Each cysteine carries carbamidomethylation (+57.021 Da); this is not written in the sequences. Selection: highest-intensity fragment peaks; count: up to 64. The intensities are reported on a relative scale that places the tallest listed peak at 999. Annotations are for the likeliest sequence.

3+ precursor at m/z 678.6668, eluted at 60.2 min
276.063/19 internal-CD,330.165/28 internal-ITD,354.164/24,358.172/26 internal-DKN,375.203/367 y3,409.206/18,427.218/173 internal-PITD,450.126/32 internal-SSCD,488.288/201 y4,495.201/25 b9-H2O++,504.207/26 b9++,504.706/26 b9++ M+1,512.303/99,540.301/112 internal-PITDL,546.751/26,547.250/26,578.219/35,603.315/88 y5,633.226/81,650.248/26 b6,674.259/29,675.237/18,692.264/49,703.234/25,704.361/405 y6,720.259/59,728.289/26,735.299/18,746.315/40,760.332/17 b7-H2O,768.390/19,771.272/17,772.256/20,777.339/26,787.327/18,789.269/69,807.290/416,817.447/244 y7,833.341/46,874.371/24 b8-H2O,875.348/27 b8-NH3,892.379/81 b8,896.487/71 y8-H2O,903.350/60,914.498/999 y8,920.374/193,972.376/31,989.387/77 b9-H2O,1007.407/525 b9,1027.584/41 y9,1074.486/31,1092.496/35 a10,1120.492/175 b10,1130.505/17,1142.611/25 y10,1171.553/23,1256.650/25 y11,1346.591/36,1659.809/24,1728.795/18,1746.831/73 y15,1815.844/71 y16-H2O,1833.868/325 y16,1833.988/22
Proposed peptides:
  SISSCDKNDLPITDLPMK (confidence 99%)
Modifications: only the fixed ones | Molecular formula: C85H144N22O31S2 | Calculated mass: 2032.9809 Da | Error: -1.2 ppm | Matched intensity: 73% | Backbone bonds with an ion: 12 of 17 | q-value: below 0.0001

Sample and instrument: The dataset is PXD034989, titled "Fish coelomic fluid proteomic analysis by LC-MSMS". Digestion was done with trypsin. Mass spectrometer: timsTOF Pro.